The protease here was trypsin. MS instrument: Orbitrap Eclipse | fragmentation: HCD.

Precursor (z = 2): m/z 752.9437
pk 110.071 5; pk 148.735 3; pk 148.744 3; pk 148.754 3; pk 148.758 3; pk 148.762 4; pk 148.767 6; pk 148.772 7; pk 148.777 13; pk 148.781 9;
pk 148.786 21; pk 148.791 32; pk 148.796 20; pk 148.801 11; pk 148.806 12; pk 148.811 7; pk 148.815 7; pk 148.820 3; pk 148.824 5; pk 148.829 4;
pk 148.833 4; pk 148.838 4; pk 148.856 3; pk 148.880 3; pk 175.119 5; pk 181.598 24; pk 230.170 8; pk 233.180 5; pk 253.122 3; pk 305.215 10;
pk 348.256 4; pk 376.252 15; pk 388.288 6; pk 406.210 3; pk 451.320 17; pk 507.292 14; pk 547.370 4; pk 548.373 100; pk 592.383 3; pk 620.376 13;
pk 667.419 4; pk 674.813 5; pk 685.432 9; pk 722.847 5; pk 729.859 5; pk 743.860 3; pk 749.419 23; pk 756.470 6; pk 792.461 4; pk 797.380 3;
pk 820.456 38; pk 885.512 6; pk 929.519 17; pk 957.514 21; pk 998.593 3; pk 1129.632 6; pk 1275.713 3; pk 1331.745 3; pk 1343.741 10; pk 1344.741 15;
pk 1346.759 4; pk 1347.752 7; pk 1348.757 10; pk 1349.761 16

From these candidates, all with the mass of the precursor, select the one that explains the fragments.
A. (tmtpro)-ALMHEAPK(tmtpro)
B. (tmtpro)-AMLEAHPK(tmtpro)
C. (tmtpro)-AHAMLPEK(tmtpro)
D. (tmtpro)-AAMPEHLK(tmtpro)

Option B.

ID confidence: near certain
Interpreted peaks: [(110.071, "imm(H)"), (305.215, "tag ion"), (348.256, "a1"), (376.252, "b1"), (451.320, "y1"), (507.292, "b2"), (548.373, "y2"), (592.383, "a3"), (620.376, "b3"), (667.419, "y3-H2O"), (685.432, "y3"), (749.419, "b4"), (756.470, "y4"), (792.461, "a5"), (820.456, "b5"), (885.512, "y5"), (929.519, "a6"), (957.514, "b6"), (998.593, "y6"), (1129.632, "y7")]